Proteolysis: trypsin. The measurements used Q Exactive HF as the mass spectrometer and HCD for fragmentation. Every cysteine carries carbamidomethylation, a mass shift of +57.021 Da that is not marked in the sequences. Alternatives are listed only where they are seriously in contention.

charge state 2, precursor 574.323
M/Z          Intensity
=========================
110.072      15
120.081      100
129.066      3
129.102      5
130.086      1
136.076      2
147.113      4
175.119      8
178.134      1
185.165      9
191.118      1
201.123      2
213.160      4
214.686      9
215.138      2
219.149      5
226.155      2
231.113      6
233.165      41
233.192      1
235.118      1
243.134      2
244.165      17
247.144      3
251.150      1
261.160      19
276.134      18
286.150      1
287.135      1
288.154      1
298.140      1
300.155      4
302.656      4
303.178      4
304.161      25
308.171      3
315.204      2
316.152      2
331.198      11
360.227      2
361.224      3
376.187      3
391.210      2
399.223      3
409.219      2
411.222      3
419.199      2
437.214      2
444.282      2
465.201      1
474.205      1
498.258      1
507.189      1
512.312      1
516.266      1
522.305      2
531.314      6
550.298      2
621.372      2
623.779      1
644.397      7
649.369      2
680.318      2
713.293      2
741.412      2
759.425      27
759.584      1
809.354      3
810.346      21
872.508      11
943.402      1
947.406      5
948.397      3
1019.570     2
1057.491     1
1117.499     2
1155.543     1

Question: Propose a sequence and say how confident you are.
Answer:
* GAFIDLSLSPK (prob. 99%)

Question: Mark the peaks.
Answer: imm F = 120.08, b2 = 129.07, y1-H2O = 129.10, y1-NH3 = 130.09, y1 = 147.11, int(LS) = 201.12, y2-H2O = 226.16, int(FI-CO) = 233.17, y2 = 244.17, int(FI) = 261.16, b3 = 276.13, int(SLS) = 288.15, int(DLS-H2O) = 298.14, int(DLS) = 316.15, y3 = 331.20, int(FID) = 376.19, y4 = 444.28, y5 = 531.31, y6 = 644.40, y7-H2O = 741.41, y7 = 759.43, y8 = 872.51, y9 = 1019.57